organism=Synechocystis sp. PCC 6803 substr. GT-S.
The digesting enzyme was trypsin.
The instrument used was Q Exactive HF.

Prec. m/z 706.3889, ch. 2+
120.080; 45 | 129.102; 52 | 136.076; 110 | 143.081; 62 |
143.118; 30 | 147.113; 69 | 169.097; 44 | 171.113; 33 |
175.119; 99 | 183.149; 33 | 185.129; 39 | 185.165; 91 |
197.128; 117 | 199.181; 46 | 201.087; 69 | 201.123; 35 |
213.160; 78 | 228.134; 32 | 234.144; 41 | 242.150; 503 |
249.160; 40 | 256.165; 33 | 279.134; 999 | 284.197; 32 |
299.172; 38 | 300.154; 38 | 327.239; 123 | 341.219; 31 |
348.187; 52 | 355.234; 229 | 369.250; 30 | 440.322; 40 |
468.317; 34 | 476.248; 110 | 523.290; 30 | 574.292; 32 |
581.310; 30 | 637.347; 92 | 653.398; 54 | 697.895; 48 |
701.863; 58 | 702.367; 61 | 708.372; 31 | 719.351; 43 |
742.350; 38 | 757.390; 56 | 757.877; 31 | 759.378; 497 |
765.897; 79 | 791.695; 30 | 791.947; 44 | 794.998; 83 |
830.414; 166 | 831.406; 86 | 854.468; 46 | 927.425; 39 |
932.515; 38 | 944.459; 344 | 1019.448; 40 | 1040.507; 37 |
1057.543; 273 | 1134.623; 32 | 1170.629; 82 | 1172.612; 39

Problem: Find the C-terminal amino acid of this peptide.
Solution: Lysine, K.

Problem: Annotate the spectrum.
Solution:
- 147.113: y1
- 234.144: y2
- 348.187: y3
- 476.248: y5
- 759.378: y7
- 830.414: y8
- 944.459: y9
- 1057.543: y10
- 1170.629: y11
- 143.081: b2
- 242.150: b3
- 355.234: b4
- 468.317: b5
- 653.398: b7
- 129.102: y1-H2O
- 742.350: y7-NH3
- 927.425: y9-NH3
- 1040.507: y10-NH3
- 327.239: a4
- 440.322: a5
- 143.118: internal-AV-CO
- 169.097: internal-AP
- 171.113: internal-AV
- 185.165: internal-VI-CO
- 213.160: internal-VI
- 228.134: internal-LN
- 284.197: internal-AVI
- 299.172: internal-LNA
- 341.219: internal-ILN

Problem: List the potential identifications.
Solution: AAVILNAPWGANSK, 99%

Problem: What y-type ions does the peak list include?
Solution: y1, y2, y3, y5, y7, y8, y9, y10 and y11.

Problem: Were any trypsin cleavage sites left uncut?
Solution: Zero missed sites.

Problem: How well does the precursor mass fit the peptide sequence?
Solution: Theoretical m/z = 706.3883, thus error = +0.9 ppm.